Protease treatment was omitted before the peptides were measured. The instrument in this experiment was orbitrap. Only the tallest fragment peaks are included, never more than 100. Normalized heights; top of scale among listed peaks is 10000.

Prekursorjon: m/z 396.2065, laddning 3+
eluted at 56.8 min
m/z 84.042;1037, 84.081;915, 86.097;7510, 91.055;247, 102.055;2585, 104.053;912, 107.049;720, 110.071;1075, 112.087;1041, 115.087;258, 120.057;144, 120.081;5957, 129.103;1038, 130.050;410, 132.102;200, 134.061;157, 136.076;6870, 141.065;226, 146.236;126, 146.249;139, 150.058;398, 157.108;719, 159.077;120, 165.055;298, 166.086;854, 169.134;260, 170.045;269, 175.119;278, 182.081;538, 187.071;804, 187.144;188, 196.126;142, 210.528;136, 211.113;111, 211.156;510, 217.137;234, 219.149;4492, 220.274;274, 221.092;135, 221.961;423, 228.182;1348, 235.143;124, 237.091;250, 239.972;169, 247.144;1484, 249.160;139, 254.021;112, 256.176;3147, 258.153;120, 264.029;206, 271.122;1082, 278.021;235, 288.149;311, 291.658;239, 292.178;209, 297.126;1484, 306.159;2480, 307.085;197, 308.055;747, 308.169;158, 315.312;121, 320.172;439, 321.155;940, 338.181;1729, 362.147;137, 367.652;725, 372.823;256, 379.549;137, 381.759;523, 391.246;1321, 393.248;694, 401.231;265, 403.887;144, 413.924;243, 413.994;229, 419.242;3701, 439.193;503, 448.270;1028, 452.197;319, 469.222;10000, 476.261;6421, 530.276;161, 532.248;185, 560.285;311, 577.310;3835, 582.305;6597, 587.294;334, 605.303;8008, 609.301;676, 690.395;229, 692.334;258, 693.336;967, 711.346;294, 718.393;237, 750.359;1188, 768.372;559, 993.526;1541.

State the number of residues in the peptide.
Residue count: 9.

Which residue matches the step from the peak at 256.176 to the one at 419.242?
The gap amounts to 163.066; the matching residue is tyrosine (Y) at residue mass 163.063.

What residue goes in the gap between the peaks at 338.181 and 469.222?
The residue mass of methionine (M) is 131.040, which matches the gap of 131.041.

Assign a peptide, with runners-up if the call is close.
* RVYGELMRY, 0.99

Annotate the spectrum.
86.097: immonium L/I, 102.055: immonium E, 104.053: immonium M, 112.087: immonium R-NH3, 120.081: b2-NH3++, 136.076: immonium Y, 159.077: internal GE-CO, 182.081: y1+, 187.071: internal GE, 221.092: internal YG, 228.182: a2+, 256.176: b2+, 288.149: internal MR, 291.658: y4++, 320.172: y2-H2O+, 321.155: y2-NH3+, 338.181: y2+, 391.246: a3+, 401.231: b3-H2O+, 419.242: b3+, 452.197: y3-NH3+, 469.222: y3+, 476.261: b4+, 530.276: internal ELMR, 577.310: a5+, 582.305: y4+, 587.294: b5-H2O+, 605.303: b5+, 690.395: a6+, 693.336: y5-H2O+, 711.346: y5+, 718.393: b6+, 750.359: y6-H2O+, 768.372: y6+